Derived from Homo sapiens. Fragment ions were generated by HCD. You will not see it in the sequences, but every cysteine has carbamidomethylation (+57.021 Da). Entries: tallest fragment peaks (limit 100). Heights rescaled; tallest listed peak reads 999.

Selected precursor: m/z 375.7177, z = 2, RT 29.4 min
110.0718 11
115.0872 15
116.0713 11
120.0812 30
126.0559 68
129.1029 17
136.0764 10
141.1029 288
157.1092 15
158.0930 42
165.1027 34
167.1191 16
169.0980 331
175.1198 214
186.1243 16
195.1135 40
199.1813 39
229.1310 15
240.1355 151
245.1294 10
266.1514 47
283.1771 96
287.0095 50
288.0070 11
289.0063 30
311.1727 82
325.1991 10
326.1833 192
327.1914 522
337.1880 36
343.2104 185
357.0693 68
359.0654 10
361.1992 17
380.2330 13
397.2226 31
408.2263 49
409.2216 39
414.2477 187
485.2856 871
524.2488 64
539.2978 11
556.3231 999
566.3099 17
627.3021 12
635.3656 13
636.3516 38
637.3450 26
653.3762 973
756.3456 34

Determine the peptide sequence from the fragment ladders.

The precursor at m/z 375.7177 with charge 2+ has a neutral mass of 749.421 Da.

y-ion series, C-terminus onward, starting at 19.018 (water plus a proton):
y1 175.1198: +156.1020 = R
y3 343.2104: +168.0906 = possibly A + P
y4 414.2477: +71.0373 = A
y5 485.2856: +71.0379 = A
y6 556.3231: +71.0375 = A
y7 653.3762: +97.0531 = P
Spacing between the final y ion and MH+: 97.05 = P

b-ion series, N-terminus onward, starting at 1.007 (a proton):
b2 195.1135: +194.1062 = tentatively P + P
b3 266.1514: +71.0379 = A
b4 337.1880: +71.0366 = A
b5 408.2263: +71.0383 = A
Spacing between the final b ion and MH+ minus water: 324.19 = a gap that this step does not resolve

These singly charged ions give only part of the sequence: PPAAA[gap 168.0906]R.

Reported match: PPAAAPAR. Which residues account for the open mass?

168.0906 = PA (calculated 168.090)
Its calculated mass is 749.418 Da, and the precursor gives 749.421.

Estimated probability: 99%
Assignments:
141.10 → int(PA-CO)
157.11 → y1-H2O+
158.09 → y1-NH3+
167.12 → a2+
169.10 → int(PA)
175.12 → y1+
195.11 → b2+
229.13 → y2-NH3+
240.14 → int(PAA)
266.15 → b3+
311.17 → int(PAAA)
325.20 → y3-H2O+
326.18 → y3-NH3+
327.19 → y7++
337.19 → b4+
343.21 → y3+
380.23 → a5+
397.22 → y4-NH3+
408.23 → b5+
414.25 → y4+
485.29 → y5+
539.30 → y6-NH3+
556.32 → y6+
636.35 → y7-NH3+
653.38 → y7+